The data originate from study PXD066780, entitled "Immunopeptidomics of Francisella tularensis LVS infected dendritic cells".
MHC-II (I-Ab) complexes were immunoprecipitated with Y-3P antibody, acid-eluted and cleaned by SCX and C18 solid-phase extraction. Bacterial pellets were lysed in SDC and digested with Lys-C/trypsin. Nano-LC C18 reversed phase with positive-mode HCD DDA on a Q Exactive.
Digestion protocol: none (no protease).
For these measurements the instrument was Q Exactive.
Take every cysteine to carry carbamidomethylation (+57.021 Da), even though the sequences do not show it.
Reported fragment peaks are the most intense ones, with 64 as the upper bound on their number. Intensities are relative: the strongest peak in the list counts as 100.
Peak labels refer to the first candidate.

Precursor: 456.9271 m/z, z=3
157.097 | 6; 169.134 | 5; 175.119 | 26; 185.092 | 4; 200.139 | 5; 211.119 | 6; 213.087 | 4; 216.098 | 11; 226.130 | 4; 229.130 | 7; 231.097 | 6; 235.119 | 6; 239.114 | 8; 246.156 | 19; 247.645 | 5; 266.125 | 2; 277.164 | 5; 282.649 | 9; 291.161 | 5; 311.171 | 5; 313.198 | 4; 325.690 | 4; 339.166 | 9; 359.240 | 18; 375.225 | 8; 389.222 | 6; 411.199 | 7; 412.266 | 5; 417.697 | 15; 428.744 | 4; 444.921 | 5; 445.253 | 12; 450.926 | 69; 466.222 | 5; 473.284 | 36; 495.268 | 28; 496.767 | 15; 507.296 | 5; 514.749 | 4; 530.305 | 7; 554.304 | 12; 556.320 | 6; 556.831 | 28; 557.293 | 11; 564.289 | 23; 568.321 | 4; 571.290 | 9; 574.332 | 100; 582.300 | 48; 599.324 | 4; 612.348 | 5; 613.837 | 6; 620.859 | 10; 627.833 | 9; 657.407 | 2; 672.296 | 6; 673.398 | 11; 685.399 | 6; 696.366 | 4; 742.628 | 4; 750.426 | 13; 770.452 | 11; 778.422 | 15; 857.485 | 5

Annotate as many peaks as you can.
574.332  y5+
450.926  parent-H2O+++
582.300  b5-NH3+
473.284  y4+
556.831  y10++
495.268  b4-NH3+
175.119  y1+
246.156  y2+
359.240  y3+
496.767  b9-H2O++
778.422  b7-NH3+
770.452  y7+
216.098  internal-TN
673.398  y6+
620.859  y11++
339.166  b3-NH3+
239.114  b2-H2O+
229.130  a2+
389.222  b7-H2O++
556.320  y5-H2O+
157.097  internal-SP-CO
291.161  b5-H2O++
247.645  b4-H2O++
507.296  y9++
612.348  y11-NH3++
857.485  y8+
599.324  b5+
185.092  internal-SP

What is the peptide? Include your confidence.
#1 QQVRSPVTNIAR	99%

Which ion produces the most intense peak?
The peak at m/z 574.332 comes from y5+, that is, the last 5 residues (TNIAR), charge 1+.

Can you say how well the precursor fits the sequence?
Calculation gives m/z 456.9284, hence an error of -2.8 ppm.

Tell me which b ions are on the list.
b5.